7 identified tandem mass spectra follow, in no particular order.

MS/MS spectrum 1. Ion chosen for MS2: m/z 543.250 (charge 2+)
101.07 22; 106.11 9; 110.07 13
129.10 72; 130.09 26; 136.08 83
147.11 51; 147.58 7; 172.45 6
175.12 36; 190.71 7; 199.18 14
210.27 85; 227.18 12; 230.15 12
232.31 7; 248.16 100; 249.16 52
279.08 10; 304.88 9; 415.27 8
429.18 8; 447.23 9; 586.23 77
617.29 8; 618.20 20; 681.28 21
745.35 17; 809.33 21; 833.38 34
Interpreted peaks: 101.07 (imm. Q), 136.08 (imm. Y), 175.12 (y1), 249.16 (a2), 617.29 (y5-CH4SO), 681.28 (b5), 745.35 (y6-CH4SO), 809.33 (y6)
Rank 1: LYQEM(ox)TER
Posterior probability: 0.90
Alternatives: none close

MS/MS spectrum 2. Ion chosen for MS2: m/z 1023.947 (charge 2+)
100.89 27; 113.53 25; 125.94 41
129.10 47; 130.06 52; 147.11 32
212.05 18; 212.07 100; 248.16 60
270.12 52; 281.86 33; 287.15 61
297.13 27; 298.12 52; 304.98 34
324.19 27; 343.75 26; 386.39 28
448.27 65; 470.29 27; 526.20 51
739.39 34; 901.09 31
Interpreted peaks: 129.10 (y1-H2O), 147.11 (y1), 248.16 (y2), 287.15 (a2), 297.13 (b2-H2O), 298.12 (b2-NH3), 448.27 (y4), 526.20 (b4-H2O), 739.39 (y6)
Rank 1: QWNDQQFDDMYQSLTK
Posterior probability: 0.90
Alternatives: none close

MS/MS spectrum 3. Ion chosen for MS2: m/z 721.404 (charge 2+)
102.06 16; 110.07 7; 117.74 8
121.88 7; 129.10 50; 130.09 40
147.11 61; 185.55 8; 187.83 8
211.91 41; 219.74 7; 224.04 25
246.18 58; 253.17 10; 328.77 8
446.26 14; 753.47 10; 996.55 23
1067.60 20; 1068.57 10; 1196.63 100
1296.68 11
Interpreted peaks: 102.06 (imm. E), 129.10 (y1-H2O), 130.09 (y1-NH3), 147.11 (y1), 246.18 (y2), 253.17 (b2-NH3), 446.26 (y4), 753.47 (b6), 996.55 (b8), 1196.63 (b10)
Rank 1: LRLEQLNEAEVK
Posterior probability: 0.90
Alternatives: none close

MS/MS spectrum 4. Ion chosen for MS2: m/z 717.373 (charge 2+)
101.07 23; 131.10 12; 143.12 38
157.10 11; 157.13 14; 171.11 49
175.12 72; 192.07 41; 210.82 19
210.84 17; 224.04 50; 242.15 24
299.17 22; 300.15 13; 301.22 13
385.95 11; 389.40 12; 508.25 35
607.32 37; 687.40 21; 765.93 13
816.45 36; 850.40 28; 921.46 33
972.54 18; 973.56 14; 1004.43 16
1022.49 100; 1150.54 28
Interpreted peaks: 101.07 (imm. Q), 143.12 (a2), 171.11 (b2), 175.12 (y1), 242.15 (internal LQ), 299.17 (internal GLQ), 508.25 (y4), 607.32 (y5), 850.40 (y7), 1022.49 (y9), 1150.54 (y10)
Rank 1: IGLQTANEVFADR
Posterior probability: 0.99
Alternatives: none close

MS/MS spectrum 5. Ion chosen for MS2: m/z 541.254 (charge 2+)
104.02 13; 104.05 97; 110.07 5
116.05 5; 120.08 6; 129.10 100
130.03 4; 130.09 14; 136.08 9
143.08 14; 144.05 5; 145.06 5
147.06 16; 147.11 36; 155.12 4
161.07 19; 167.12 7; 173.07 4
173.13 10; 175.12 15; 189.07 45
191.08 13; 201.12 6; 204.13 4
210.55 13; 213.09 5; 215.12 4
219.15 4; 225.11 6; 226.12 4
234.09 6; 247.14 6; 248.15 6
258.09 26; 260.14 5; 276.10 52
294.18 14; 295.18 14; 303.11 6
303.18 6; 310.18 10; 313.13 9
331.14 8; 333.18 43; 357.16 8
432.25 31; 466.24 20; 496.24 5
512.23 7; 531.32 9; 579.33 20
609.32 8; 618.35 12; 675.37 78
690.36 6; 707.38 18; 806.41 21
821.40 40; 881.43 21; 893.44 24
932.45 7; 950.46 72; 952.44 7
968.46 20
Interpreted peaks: 104.05 (imm. M), 129.10 (y1-H2O), 130.09 (y1-NH3), 145.06 (internal GS), 147.11 (y1), 161.07 (a2), 189.07 (b2), 258.09 (b3-H2O), 276.10 (b3), 333.18 (y3), 432.25 (y4), 531.32 (y5), 618.35 (y6), 675.37 (y7), 806.41 (y8), 893.44 (y9), 932.45 (y10-H2O), 950.46 (y10)
Rank 1: MGSMGSVVGEK
Posterior probability: 0.99
Alternatives: none close

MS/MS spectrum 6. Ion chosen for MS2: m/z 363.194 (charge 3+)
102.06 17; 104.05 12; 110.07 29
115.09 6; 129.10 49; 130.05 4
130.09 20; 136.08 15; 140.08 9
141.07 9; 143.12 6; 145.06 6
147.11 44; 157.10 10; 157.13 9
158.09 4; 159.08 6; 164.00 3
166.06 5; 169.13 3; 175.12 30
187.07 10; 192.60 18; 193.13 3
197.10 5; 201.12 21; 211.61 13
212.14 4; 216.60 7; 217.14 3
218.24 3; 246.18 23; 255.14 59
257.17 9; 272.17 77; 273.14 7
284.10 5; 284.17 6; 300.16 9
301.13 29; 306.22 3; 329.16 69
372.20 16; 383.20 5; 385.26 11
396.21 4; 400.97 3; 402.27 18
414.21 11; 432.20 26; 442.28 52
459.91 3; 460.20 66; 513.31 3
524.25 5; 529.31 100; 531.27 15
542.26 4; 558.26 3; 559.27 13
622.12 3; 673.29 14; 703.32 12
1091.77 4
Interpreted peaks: 104.05 (imm. M), 145.06 (internal SG), 158.09 (y1-NH3), 175.12 (y1), 193.13 (y3^2+), 197.10 (b2-NH3), 255.14 (y2-NH3), 272.17 (y2), 329.16 (b3), 385.26 (y3), 432.20 (a4), 442.28 (y4), 460.20 (b4), 529.31 (y5), 531.27 (a5), 559.27 (b5), 703.32 (b7)
Rank 1: GRDMVSGLPR
Posterior probability: 0.99
Alternatives: none close

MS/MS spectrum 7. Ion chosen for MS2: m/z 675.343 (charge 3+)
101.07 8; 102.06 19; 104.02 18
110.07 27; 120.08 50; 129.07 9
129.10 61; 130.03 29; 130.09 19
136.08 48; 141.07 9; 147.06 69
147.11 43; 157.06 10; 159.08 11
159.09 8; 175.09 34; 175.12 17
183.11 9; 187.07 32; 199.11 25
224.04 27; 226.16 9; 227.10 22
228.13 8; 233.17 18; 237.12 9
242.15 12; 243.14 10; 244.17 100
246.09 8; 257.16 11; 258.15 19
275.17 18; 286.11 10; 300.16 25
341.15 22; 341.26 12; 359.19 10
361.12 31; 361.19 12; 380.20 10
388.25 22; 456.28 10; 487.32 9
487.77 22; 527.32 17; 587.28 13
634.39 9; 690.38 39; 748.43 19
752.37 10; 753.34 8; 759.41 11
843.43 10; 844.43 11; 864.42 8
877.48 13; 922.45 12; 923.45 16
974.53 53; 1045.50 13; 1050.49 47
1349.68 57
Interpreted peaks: 101.07 (imm. Q), 102.06 (imm. E), 120.08 (imm. F), 129.10 (y1-H2O), 130.09 (y1-NH3), 136.08 (imm. Y), 147.11 (y1), 159.08 (internal DA-CO), 187.07 (internal DA), 199.11 (internal PE-CO), 227.10 (internal PE), 242.15 (internal IQ), 244.17 (y4^2+), 246.09 (internal C[+71.0371]A), 257.16 (y2-H2O), 258.15 (y2-NH3), 275.17 (y2), 300.16 (internal IDA), 341.15 (internal PEN), 341.26 (b3), 361.12 (internal C[+71.0371]AD), 361.19 (internal NFV), 388.25 (y3), 456.28 (b4), 487.32 (y4), 487.77 (y8^2+), 527.32 (b5), 587.28 (internal PENFV), 634.39 (y5), 690.38 (b6), 748.43 (y6), 864.42 (b7), 877.48 (y7), 974.53 (y8), 1050.49 (b9)
Rank 1: KVIDAYC[+71.0371]ADPENFVIQK
Posterior probability: 0.90
Alternatives: none close

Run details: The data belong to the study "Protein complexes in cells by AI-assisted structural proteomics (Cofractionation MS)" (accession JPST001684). Organism(s): Bacillus subtilis subsp. subtilis str. 168. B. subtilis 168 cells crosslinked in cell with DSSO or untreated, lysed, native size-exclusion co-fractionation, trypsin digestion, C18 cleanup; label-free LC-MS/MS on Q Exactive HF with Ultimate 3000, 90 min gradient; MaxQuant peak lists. The proteins underwent trypsin digestion.